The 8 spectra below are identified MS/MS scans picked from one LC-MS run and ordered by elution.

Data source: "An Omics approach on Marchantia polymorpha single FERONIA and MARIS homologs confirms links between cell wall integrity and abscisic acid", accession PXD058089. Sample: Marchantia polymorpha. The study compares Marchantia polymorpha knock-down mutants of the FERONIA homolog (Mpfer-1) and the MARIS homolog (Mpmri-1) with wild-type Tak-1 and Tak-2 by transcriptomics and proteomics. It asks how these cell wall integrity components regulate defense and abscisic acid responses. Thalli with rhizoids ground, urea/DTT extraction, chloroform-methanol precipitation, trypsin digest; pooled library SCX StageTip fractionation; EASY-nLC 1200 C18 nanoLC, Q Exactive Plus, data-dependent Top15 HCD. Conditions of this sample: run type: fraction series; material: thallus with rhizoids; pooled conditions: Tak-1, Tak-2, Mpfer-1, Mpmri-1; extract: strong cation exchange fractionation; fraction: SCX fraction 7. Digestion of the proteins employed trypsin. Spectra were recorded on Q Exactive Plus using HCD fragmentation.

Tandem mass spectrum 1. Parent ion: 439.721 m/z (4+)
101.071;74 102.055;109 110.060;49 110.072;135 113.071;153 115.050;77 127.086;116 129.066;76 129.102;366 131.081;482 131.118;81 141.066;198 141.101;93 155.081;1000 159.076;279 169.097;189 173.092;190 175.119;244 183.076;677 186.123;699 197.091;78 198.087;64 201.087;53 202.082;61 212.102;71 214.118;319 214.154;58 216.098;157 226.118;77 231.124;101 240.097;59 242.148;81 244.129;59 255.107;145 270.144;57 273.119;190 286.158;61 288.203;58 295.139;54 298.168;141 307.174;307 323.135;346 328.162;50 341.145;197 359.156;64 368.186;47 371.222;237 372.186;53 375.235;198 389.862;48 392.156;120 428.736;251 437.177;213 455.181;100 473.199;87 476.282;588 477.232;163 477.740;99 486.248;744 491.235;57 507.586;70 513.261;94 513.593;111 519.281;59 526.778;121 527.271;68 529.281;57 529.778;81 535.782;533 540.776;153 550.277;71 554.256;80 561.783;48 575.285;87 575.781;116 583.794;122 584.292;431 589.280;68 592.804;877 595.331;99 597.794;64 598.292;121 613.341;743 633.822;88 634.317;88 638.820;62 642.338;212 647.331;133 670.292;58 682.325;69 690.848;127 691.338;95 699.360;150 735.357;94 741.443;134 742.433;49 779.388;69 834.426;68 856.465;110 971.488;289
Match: EAGTNVNVDDKHTSLR
Match confidence: 99%
PTMs: none | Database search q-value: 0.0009 | Species: Marchantia polymorpha | Termini: one end was not made by the enzyme
Ion assignments: 101.071 (internal-AG-CO) | 102.055 (a_1) | 110.072 (imm H) | 129.066 (internal-AG) | 131.081 (internal-GT-CO) | 141.066 (internal-GT-H2O) | 159.076 (internal-GT) | 173.092 (a_2) | 175.119 (y_1) | 183.076 (b_2-H2O) | 186.123 (internal-NV-CO) | 198.087 (internal-TN-H2O) | 201.087 (b_2) | 214.118 (internal-NV) | 216.098 (internal-TN) | 240.097 (b_3-H2O) | 244.129 (internal-DK) | 255.107 (internal-GTN-H2O) | 273.119 (internal-GTN) | 286.158 (y_7³⁺) | 288.203 (y_2) | 298.168 (y_5-H2O²⁺) | 307.174 (y_5²⁺) | 328.162 (internal-NVN) | 341.145 (b_4-H2O) | 359.156 (b_4) | 371.222 (y_6²⁺) | 372.186 (internal-GTNV) | 375.235 (y_3) | 428.736 (y_7²⁺) | 473.199 (b_5) | 476.282 (y_4) | 477.740 (y_8-NH3²⁺) | 486.248 (y_8²⁺) | 526.778 (y_9-H2O²⁺) | 527.271 (y_9-NH3²⁺) | 535.782 (y_9²⁺) | 554.256 (b_6-H2O) | 583.794 (y_10-H2O²⁺) | 584.292 (y_10-NH3²⁺) | 592.804 (y_10²⁺) | 595.331 (y_5-H2O) | 613.341 (y_5) | 633.822 (y_11-NH3²⁺) | 642.338 (y_11²⁺) | 690.848 (y_12-NH3²⁺) | 699.360 (y_12²⁺) | 856.465 (y_7) | 971.488 (y_8)

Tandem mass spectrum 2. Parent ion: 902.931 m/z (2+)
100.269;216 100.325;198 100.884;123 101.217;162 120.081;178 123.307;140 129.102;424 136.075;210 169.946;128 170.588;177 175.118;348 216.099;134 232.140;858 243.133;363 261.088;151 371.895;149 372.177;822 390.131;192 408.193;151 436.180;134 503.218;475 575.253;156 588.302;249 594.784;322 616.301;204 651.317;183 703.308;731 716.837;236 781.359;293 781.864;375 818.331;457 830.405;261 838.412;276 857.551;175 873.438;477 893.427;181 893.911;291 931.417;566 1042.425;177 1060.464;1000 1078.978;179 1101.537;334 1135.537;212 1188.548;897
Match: IEEMLKEIDQNNDGR via the M+1 peak
Match confidence: 99%
PTMs: none | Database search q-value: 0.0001 | Species: Marchantia polymorpha
Ion assignments: 175.118 (y_1) | 232.140 (y_2) | 243.133 (b_2) | 261.088 (internal-EM) | 372.177 (b_3) | 390.131 (internal-EEM) | 503.218 (b_4) | 575.253 (y_5) | 588.302 (a_5) | 594.784 (y_10²⁺) | 616.301 (b_5) | 651.317 (y_11²⁺) | 703.308 (y_6) | 716.837 (y_12²⁺) | 781.359 (y_13²⁺) | 781.864 (y_13²⁺+i) | 818.331 (y_7) | 873.438 (b_7) | 893.427 (precursor-H2O²⁺) | 893.911 (precursor-NH3²⁺) | 931.417 (y_8) | 1060.464 (y_9) | 1101.537 (b_9) | 1188.548 (y_10)

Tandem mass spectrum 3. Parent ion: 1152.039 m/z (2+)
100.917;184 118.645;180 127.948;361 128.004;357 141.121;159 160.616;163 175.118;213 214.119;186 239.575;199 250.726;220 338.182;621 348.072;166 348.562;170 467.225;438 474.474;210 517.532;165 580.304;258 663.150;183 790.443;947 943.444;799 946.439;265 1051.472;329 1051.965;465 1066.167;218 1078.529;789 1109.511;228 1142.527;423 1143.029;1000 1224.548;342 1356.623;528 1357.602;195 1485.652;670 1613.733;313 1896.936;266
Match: VTTDGNTKEYDC(cam)QPLLEYR via the M+1 peak
Match confidence: 99%
PTMs: carbamidomethylation on C12 | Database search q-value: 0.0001 | Species: Marchantia polymorpha
Ion assignments: 175.118 (y_1) | 338.182 (y_2) | 467.225 (y_3) | 580.304 (y_4) | 790.443 (y_6) | 943.444 (y_15²⁺) | 946.439 (b_9) | 1051.472 (y_17²⁺) | 1051.965 (y_17²⁺+i) | 1078.529 (y_8) | 1109.511 (b_10) | 1142.527 (precursor-H2O²⁺) | 1143.029 (precursor-NH3²⁺) | 1224.548 (b_11) | 1356.623 (y_10) | 1485.652 (y_11) | 1613.733 (y_12)

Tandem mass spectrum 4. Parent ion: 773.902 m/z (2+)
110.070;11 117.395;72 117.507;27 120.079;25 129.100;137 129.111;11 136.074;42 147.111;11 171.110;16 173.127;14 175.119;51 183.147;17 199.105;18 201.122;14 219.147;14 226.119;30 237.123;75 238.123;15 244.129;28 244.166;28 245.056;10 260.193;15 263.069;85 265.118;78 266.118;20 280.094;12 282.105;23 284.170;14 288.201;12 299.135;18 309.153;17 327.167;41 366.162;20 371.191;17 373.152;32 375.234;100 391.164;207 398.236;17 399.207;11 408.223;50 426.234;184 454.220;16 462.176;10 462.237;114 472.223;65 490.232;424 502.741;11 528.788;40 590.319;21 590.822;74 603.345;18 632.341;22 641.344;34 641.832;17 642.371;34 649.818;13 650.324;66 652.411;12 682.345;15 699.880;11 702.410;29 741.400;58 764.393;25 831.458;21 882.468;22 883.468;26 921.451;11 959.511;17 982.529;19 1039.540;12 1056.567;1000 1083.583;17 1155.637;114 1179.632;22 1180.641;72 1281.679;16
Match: M(ox)DKVPQEVIDSIR via the M+1 peak
Match confidence: 99%
PTMs: oxidation on M1 | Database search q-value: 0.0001 | Species: Marchantia polymorpha
Ion assignments: 173.127 (internal-SI-CO) | 175.119 (y_1) | 201.122 (internal-SI) | 226.119 (internal-PQ) | 244.129 (internal-DK) | 245.056 (b_2-H2O) | 263.069 (b_2) | 288.201 (y_2) | 327.167 (b_3-CH4SO) | 373.152 (b_3-H2O) | 375.234 (y_3) | 391.164 (b_3) | 426.234 (b_4-CH4SO) | 462.237 (a_4) | 472.223 (b_8²⁺) | 490.232 (b_4) | 528.788 (y_9²⁺) | 603.345 (y_5) | 642.371 (y_11²⁺) | 699.880 (y_12²⁺) | 702.410 (y_6) | 741.400 (precursor-CH4SO²⁺) | 764.393 (precursor-H2O²⁺) | 831.458 (y_7) | 959.511 (y_8) | 1039.540 (y_9-NH3) | 1056.567 (y_9) | 1155.637 (y_10)

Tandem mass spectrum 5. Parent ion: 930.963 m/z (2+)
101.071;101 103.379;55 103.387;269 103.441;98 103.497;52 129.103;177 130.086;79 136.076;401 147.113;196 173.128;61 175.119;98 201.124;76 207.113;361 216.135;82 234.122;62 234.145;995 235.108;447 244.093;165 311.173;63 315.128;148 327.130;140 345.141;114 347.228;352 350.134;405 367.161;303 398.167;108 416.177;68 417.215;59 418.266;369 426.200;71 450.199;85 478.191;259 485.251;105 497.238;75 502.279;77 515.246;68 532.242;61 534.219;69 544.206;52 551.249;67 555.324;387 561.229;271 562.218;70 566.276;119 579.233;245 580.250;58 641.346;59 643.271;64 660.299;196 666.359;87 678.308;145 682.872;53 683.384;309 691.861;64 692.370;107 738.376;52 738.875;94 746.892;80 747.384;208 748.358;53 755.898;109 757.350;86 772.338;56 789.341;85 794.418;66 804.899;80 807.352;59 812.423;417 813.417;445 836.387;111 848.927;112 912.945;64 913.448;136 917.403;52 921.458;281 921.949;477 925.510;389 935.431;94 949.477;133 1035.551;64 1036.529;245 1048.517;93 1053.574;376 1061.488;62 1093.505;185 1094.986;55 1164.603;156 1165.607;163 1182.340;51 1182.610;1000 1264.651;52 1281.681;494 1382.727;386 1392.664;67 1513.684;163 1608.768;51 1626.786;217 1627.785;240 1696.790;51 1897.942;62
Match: YADQTVEQLEQHAISK via the M+1 peak
Match confidence: 99%
PTMs: none | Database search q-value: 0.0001
Ion assignments: 101.071 (imm Q) | 129.103 (y_1-H2O) | 130.086 (y_1-NH3) | 136.076 (imm Y) | 147.113 (y_1) | 173.128 (internal-TV-CO) | 201.124 (internal-TV) | 207.113 (a_2) | 216.135 (y_2-H2O) | 234.145 (y_2) | 235.108 (b_2) | 244.093 (internal-DQ) | 315.128 (internal-ADQ) | 327.130 (internal-DQT-H2O) | 345.141 (internal-DQT) | 347.228 (y_3) | 350.134 (b_3) | 416.177 (internal-ADQT) | 418.266 (y_4) | 450.199 (a_4) | 478.191 (b_4) | 555.324 (y_5) | 561.229 (b_5-H2O) | 562.218 (b_5-NH3) | 641.346 (y_11²⁺) | 660.299 (b_6-H2O) | 666.359 (y_6-NH3) | 678.308 (b_6) | 683.384 (y_6) | 691.861 (y_12²⁺) | 746.892 (y_13-H2O²⁺) | 747.384 (y_13-NH3²⁺) | 755.898 (y_13²⁺) | 757.350 (b_13²⁺) | 789.341 (b_7-H2O) | 794.418 (y_7-H2O) | 807.352 (b_7) | 812.423 (y_7) | 813.417 (y_14²⁺) | 848.927 (y_15²⁺) | 917.403 (b_8-H2O) | 921.458 (precursor-H2O²⁺) | 921.949 (precursor-NH3²⁺) | 925.510 (y_8) | 1035.551 (y_9-H2O) | 1053.574 (y_9) | 1164.603 (y_10-H2O) | 1165.607 (y_10-H2O+i) | 1182.610 (y_10) | 1264.651 (y_11-NH3) | 1281.681 (y_11) | 1382.727 (y_12) | 1513.684 (b_13) | 1608.768 (b_14-H2O) | 1626.786 (b_14) | 1627.785 (b_14+i) | 1696.790 (b_15-NH3)

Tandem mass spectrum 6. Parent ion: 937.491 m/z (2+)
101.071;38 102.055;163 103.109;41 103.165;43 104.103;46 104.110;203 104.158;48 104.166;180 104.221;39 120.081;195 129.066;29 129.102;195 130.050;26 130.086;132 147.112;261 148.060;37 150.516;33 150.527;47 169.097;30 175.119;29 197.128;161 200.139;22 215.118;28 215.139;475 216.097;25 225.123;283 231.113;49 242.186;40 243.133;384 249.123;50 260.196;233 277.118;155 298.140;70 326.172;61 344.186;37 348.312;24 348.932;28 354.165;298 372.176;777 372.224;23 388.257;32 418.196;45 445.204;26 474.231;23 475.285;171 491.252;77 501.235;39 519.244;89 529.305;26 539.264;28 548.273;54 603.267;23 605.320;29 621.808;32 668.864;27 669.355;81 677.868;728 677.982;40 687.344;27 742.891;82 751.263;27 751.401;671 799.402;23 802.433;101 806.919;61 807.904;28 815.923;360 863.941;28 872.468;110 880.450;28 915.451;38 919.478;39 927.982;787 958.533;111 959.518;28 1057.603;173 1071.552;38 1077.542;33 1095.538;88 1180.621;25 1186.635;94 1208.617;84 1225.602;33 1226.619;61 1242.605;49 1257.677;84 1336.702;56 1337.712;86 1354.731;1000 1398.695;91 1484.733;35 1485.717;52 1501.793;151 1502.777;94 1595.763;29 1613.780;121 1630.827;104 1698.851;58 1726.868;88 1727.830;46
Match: EIEFPAEVRPTESQLK via the M+1 peak
Match confidence: 99%
PTMs: none | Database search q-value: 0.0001 | Species: Marchantia polymorpha
Ion assignments: 101.071 (imm Q) | 102.055 (a_1) | 120.081 (imm F) | 129.102 (y_1-H2O) | 130.086 (y_1-NH3) | 147.112 (y_1) | 169.097 (internal-PA) | 215.139 (a_2) | 216.097 (internal-SQ) | 225.123 (b_2-H2O) | 242.186 (y_2-H2O) | 243.133 (b_2) | 249.123 (internal-EF-CO) | 260.196 (y_2) | 277.118 (internal-EF) | 298.140 (internal-PAE) | 344.186 (a_3) | 354.165 (b_3-H2O) | 372.176 (b_3) | 388.257 (y_3) | 445.204 (internal-EFPA) | 475.285 (y_4) | 491.252 (a_4) | 501.235 (b_4-H2O) | 519.244 (b_4) | 529.305 (y_9²⁺) | 668.864 (y_12-H2O²⁺) | 669.355 (y_12-NH3²⁺) | 677.868 (y_12²⁺) | 687.344 (b_6) | 742.891 (y_13-NH3²⁺) | 751.401 (y_13²⁺) | 802.433 (y_7) | 806.919 (y_14-H2O²⁺) | 815.923 (y_14²⁺) | 863.941 (b_15²⁺) | 872.468 (y_15²⁺) | 915.451 (b_8) | 927.982 (precursor-H2O²⁺) | 958.533 (y_8) | 1057.603 (y_9) | 1071.552 (b_9) | 1186.635 (y_10) | 1257.677 (y_11) | 1336.702 (y_12-H2O) | 1337.712 (y_12-NH3) | 1354.731 (y_12) | 1398.695 (b_12) | 1485.717 (b_13) | 1501.793 (y_13) | 1595.763 (b_14-H2O) | 1613.780 (b_14) | 1630.827 (y_14) | 1726.868 (b_15)

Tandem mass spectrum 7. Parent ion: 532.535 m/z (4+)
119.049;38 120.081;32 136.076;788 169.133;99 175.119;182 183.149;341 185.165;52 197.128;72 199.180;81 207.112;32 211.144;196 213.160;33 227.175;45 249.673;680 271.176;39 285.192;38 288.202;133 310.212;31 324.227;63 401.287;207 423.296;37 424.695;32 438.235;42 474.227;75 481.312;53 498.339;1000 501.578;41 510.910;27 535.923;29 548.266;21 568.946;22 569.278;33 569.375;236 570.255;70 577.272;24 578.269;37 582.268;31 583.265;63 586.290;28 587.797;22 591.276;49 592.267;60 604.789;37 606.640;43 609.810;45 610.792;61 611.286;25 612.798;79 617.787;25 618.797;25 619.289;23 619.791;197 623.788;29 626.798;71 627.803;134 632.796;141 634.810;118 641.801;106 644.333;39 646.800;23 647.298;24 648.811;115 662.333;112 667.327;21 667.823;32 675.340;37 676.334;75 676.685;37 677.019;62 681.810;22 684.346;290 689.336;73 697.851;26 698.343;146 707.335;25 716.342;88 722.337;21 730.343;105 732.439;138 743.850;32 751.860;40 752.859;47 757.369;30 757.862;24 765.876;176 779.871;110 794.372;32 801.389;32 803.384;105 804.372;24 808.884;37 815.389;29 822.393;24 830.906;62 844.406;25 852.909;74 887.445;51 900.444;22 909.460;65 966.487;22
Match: VPIIVTGNDFSTLYAPLIR and a calcium ion in place of two protons (+37.947 Da), position not fixed by the fragments
Match confidence: 90%
Ion assignments: 120.081 (imm F) | 136.076 (imm Y) | 169.133 (a_2) | 175.119 (y_1) | 183.149 (internal-PI-CO) | 185.165 (internal-IV-CO) | 197.128 (b_2) | 199.180 (internal-II-CO) | 211.144 (internal-PI) | 213.160 (internal-IV) | 227.175 (internal-II) | 249.673 (y_4²⁺) | 271.176 (y_2-NH3) | 285.192 (y_5²⁺) | 288.202 (y_2) | 310.212 (b_3) | 324.227 (internal-PII) | 401.287 (y_3) | 423.296 (b_4) | 481.312 (y_4-NH3) | 498.339 (y_4) | 569.375 (y_5) | 667.327 (y_11²⁺) | 667.823 (y_11²⁺+i) | 732.439 (y_6) | 743.850 (y_13-H2O²⁺) | 752.859 (y_13²⁺) | 794.372 (y_14-H2O²⁺) | 803.384 (y_14²⁺) | 844.406 (y_15-NH3²⁺) | 852.909 (y_15²⁺) | 900.444 (y_16-H2O²⁺) | 909.460 (y_16²⁺)

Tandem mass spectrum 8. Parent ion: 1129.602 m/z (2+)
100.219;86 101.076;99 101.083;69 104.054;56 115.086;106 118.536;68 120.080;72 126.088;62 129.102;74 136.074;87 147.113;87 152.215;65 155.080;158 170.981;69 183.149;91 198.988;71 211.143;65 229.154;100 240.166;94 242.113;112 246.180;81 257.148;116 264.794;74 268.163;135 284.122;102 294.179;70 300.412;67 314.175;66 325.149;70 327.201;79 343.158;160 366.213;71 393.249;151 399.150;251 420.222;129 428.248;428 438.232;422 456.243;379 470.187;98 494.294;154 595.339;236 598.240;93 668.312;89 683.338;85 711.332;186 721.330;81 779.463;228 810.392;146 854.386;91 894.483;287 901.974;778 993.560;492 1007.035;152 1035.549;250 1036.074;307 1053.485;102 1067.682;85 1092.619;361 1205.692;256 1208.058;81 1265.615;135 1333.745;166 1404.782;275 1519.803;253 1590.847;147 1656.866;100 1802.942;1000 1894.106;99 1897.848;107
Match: TSGPLPDADAQLVVDALTTFVK
Match confidence: 99%
PTMs: none | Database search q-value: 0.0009 | Species: Marchantia polymorpha | Termini: one end was not made by the enzyme
Ion assignments: 120.080 (imm F) | 129.102 (y_1-H2O) | 147.113 (y_1) | 155.080 (internal-GP) | 183.149 (internal-PL-CO) | 211.143 (internal-PL) | 229.154 (y_2-NH3) | 242.113 (internal-SGP) | 246.180 (y_2) | 268.163 (internal-GPL) | 284.122 (internal-PDA) | 325.149 (b_4-H2O) | 343.158 (b_4) | 393.249 (y_3) | 399.150 (internal-PDAD) | 428.248 (a_5) | 438.232 (b_5-H2O) | 456.243 (b_5) | 470.187 (internal-PDADA) | 494.294 (y_4) | 595.339 (y_5) | 598.240 (internal-PDADAQ) | 668.312 (b_7) | 779.463 (y_7) | 854.386 (b_9) | 894.483 (y_8) | 901.974 (y_17²⁺) | 993.560 (y_9) | 1007.035 (y_19²⁺) | 1035.549 (y_20²⁺) | 1053.485 (b_11) | 1092.619 (y_10) | 1205.692 (y_11) | 1265.615 (b_13) | 1333.745 (y_12) | 1404.782 (y_13) | 1519.803 (y_14) | 1590.847 (y_15) | 1802.942 (y_17)